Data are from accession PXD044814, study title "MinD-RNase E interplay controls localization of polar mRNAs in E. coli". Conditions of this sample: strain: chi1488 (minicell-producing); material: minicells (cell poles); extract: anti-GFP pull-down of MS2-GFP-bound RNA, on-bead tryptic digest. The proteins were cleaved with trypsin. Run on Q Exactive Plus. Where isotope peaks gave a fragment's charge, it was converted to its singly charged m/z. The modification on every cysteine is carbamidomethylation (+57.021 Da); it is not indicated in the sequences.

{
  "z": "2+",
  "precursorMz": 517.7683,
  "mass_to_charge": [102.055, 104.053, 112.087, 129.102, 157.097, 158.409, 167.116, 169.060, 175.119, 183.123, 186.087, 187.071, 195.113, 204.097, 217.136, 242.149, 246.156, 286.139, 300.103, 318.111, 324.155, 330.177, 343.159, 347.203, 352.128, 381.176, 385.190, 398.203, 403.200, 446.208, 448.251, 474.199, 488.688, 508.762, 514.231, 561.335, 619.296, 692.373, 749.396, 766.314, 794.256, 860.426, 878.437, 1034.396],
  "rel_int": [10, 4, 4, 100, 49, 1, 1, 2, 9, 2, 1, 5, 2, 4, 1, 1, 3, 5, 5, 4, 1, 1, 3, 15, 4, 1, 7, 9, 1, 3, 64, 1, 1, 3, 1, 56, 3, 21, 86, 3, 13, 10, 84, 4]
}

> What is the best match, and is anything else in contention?
GVEGMITTAR, 99%

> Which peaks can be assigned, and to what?
102.055,imm E
104.053,imm M
112.087,imm R-NH3
129.102,a2
157.097,b2
169.060,int EG-H2O
175.119,y1
187.071,int EG
246.156,y2
286.139,b3
300.103,int EGM-H2O
318.111,int EGM
330.177,y3-NH3
343.159,b4
347.203,y3
403.200,int GMIT
446.208,a5
448.251,y4
474.199,b5
508.762,p-H2O++
561.335,y5
692.373,y6
749.396,y7
878.437,y8

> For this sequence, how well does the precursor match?
theoretical_mz=517.7686; error=-0.6 ppm.

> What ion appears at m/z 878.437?
Identity of m/z 878.437: y8 - the last 8 residues (EGMITTAR), charge 1+.

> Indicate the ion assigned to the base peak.
Ion a2 is the peak at m/z 129.102: the first 2 residues (GV), charge 1+, minus CO.